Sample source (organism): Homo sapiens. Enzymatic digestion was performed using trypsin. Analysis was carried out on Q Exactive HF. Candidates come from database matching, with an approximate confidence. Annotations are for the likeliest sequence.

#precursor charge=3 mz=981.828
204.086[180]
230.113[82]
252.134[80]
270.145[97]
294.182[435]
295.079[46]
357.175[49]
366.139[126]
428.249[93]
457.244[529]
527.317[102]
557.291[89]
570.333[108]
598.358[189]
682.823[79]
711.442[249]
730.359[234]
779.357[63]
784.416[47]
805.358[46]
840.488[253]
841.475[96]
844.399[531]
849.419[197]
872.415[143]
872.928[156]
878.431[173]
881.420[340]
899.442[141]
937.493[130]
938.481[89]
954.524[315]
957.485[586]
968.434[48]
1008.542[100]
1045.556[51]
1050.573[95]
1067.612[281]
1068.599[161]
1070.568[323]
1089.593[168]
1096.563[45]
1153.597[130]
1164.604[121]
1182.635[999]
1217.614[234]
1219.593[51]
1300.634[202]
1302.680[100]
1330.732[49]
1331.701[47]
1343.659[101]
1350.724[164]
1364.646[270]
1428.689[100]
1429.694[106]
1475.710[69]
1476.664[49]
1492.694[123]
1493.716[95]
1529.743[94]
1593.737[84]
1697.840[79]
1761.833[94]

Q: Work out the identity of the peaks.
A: 294.182 y2 +FK, 457.244 y3 +Y, 570.333 y4 +I, 730.359 y5 +C[Carbamidomethyl], 844.399 y6 +N, 957.485 y7 +L, 1070.568 y8 +I, 1217.614 y9 +M[Oxidation], 1364.646 y10 +M[Oxidation], 682.823 y10 2+, 1492.694 y11 +Q, 1593.737 y12 +T, 1761.833 y14 +PA, 881.420 y14 2+, 527.317 b5, 598.358 b6 +A, 711.442 b7 +L, 840.488 b8 +E, 954.524 b9 +N, 1067.612 b10 +I, 1182.635 b11 +D, 1350.724 b13 +PA, 357.175 y5-NH3 2+, 1300.634 y10-CH4SO, 1529.743 y12-CH4SO, 1697.840 y14-CH4SO, 849.419 y14-CH4SO 2+, 872.415 y14-H2O 2+, 937.493 b9-NH3, 1050.573 b10-NH3, 230.113 int(TQ), 252.134 int(PAT-H2O), 270.145 int(PAT), 295.079 int(M[Oxidation]M[Oxidation]), 428.249 int(IKDA)

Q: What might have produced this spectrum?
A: {"GLIKDALENIDPATQM[Oxidation]M[Oxidation]ILNC[Carbamidomethyl]IYFK": "99%"}

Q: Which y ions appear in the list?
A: y2, y3, y4, y5, y6, y7, y8, y9, y10, y11, y12 and y14.

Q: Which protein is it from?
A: Heparin cofactor 2 (SERPIND1, P05546), residues 272 to 296.

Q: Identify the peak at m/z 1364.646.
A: The signal at m/z 1364.646 corresponds to y10, namely the last 10 residues (MMILNCIYFK), charge 1+.

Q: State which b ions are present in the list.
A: b5, b6, b7, b8, b9, b10, b11 and b13.